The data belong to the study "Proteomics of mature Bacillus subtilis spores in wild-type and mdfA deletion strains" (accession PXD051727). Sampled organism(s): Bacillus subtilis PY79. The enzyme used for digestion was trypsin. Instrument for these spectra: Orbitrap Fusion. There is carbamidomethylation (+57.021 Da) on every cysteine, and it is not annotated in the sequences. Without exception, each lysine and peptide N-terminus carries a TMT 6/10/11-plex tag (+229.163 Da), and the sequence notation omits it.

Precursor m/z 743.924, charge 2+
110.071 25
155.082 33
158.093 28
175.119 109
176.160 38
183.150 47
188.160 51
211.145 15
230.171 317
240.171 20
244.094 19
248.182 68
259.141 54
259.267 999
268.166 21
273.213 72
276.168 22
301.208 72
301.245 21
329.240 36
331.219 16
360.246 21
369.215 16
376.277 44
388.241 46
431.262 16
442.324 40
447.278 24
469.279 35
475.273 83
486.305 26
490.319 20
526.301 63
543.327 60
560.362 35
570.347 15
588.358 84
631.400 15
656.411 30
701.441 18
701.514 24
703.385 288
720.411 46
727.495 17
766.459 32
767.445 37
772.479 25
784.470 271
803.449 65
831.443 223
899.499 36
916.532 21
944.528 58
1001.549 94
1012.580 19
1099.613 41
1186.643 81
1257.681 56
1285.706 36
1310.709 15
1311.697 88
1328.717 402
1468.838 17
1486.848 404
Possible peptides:
1. ASSLDQIGPITR	almost certain, 99%
Mods: only the fixed ones
Elemental formula: C61[13C]4H112N17[15N]O21
Calculated monoisotopic mass: 1485.8354 Da
Explained intensity: 56%
Backbone bonds with an ion: 10 of 11
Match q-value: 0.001
Measured neutral mass: 1485.833 Da
Order taken from the database: P9-I10
What each peak is:
175.119,y1
276.168,y2
486.305,y4
543.327,y5
656.411,y6
784.470,y7
899.499,y8
1012.580,y9
1099.613,y10
1186.643,y11
301.208,b1
388.241,b2
475.273,b3
588.358,b4
703.385,b5
831.443,b6
944.528,b7
1001.549,b8
158.093,y1-NH3
259.141,y2-NH3
469.279,y4-NH3
526.301,y5-NH3
766.459,y7-H2O
767.445,y7-NH3
570.347,b4-H2O
273.213,a1
360.246,a2
447.278,a3
560.362,a4
803.449,a6
916.532,a7
1486.848,prec
268.166,int(IGP)
369.215,int(GPIT)
230.171,whole tag